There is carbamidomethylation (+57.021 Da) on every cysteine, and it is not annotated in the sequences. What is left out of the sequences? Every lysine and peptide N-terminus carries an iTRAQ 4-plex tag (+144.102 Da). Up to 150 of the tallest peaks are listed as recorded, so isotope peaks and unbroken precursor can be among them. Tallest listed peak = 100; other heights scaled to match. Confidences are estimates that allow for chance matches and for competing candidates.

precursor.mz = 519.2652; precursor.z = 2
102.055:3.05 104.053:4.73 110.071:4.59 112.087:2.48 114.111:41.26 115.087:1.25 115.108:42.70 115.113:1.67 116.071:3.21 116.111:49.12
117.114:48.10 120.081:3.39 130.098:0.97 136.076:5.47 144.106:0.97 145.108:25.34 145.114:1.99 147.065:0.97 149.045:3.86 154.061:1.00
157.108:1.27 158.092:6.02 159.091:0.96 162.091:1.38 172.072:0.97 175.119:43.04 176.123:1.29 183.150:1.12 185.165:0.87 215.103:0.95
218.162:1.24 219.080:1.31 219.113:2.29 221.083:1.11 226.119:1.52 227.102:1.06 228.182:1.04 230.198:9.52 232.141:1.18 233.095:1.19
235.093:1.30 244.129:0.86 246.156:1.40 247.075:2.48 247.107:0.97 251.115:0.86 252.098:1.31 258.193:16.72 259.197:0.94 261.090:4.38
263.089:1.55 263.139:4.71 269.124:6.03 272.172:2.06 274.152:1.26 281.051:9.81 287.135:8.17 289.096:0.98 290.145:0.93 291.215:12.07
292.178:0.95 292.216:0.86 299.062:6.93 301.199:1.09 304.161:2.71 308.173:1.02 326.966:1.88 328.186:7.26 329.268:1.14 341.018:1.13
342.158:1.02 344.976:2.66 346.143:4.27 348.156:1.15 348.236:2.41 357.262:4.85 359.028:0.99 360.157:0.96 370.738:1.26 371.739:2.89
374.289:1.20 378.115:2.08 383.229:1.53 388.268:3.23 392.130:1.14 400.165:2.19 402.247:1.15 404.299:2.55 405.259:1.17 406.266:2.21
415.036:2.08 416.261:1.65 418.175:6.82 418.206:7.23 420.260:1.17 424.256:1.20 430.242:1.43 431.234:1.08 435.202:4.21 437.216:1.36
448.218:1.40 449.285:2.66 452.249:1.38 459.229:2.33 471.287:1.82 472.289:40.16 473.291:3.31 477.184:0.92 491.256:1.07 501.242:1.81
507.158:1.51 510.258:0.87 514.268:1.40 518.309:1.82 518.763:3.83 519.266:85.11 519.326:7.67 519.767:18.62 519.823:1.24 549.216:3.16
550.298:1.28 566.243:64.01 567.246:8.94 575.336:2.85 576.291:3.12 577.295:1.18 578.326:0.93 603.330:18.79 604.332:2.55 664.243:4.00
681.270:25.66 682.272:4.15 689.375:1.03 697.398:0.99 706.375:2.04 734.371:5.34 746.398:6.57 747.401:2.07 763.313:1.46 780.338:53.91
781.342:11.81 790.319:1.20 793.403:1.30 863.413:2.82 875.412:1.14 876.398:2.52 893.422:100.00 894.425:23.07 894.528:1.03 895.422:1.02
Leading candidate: LVDMMER (prob. 0.99)
Modified residues: only the fixed ones; Mass error: -0.8 ppm; Share of listed intensity explained: 68%; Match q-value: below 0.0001
Fragment matches: 175.119 (y1) | 304.161 (y2) | 435.202 (y3) | 566.243 (y4) | 681.270 (y5) | 780.338 (y6) | 258.193 (b1) | 357.262 (b2) | 472.289 (b3) | 603.330 (b4) | 734.371 (b5) | 863.413 (b6) | 157.108 (y1-H2O) | 158.092 (y1-NH3) | 287.135 (y2-NH3) | 418.175 (y3-NH3) | 549.216 (y4-NH3) | 664.243 (y5-NH3) | 763.313 (y6-NH3) | 230.198 (a1) | 329.268 (a2) | 575.336 (a4) | 706.375 (a5) | 510.258 (precursor-H2O^2+) | 519.266 (precursor^2+) | 215.103 (int VD) | 219.080 (int DM-CO) | 233.095 (int ME-CO) | 235.093 (int MM-CO) | 247.075 (int DM) | 261.090 (int ME) | 263.089 (int MM) | 346.143 (int VDM) | 378.115 (int DMM) | 392.130 (int MME) | 477.184 (int VDMM) | 507.158 (int DMME) | 102.055 (immonium E) | 104.053 (immonium M) | 112.087 (immonium R-NH3) | 145.108 (whole tag) | 114.111 (tag reporter) | 115.108 (tag reporter) | 115.113 (tag reporter) | 116.111 (tag reporter) | 117.114 (tag reporter) | 176.123 (y1 isotope) | 259.197 (b1 isotope) | 473.291 (b3 isotope) | 519.767 (precursor^2+ isotope) | 567.246 (y4 isotope) | 604.332 (b4 isotope) | 682.272 (y5 isotope) | 781.342 (y6 isotope)

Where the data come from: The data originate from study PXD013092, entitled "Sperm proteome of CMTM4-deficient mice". Sample species: Mus musculus. Conditions of this sample: material: sperm; itraq mix: Cmtm4 knockout and wild type. Protease for the digest: trypsin. Data were collected on Q Exactive.